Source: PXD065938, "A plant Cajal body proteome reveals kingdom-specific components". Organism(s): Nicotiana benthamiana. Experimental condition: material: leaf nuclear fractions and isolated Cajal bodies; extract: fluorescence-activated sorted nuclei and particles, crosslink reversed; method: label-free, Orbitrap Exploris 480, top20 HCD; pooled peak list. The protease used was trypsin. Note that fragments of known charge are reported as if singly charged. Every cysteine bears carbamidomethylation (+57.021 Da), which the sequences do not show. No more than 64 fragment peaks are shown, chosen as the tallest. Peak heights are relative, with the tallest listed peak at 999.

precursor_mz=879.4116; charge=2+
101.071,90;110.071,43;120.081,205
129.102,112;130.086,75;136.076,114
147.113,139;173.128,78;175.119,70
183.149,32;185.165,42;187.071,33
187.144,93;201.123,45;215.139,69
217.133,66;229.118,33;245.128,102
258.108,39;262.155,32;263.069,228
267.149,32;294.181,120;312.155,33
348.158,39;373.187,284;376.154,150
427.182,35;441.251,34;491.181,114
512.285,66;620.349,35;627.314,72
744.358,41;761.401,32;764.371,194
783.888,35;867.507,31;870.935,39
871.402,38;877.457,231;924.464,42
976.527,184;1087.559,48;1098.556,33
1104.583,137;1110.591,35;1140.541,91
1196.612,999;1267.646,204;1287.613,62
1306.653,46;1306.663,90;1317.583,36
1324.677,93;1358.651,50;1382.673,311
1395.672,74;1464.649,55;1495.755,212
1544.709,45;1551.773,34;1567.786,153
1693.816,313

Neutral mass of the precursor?
With 1.00728 as the proton mass, (m/z − 1.00728) × 2 = 1756.809 Da.

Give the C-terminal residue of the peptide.
Lysine [K].

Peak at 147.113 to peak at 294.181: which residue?
Measured gap 147.068 versus residue mass 147.068: a match to phenylalanine (F).

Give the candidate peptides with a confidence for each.
M(ox)DIDYQVLHDAFFK
Probability correct: 0.99

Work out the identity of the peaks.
{"101.07": "imm Q", "110.07": "imm H", "120.08": "imm F", "129.10": "y1-H2O", "130.09": "y1-NH3", "136.08": "imm Y", "147.11": "y1", "187.07": "internal DA", "201.12": "internal DI-CO", "229.12": "internal DI", "263.07": "b2", "294.18": "y2", "312.16": "b3-CH4SO", "348.16": "a3", "376.15": "b3", "427.18": "b4-CH4SO", "441.25": "y3", "491.18": "b4", "512.29": "y4", "627.31": "y5", "764.37": "y6", "877.46": "y7", "976.53": "y8", "1087.56": "y9-NH3", "1104.58": "y9", "1267.65": "y10", "1317.58": "b11", "1382.67": "y11", "1464.65": "b12", "1495.76": "y12"}

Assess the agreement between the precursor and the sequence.
Referenced to the computed m/z of 879.4138, the error is -2.5 ppm.

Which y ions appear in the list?
y1, y2, y3, y4, y5, y6, y7, y8, y9, y10, y11 and y12.

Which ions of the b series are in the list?
b2, b3, b4, b11 and b12.

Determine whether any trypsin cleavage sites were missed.
Zero.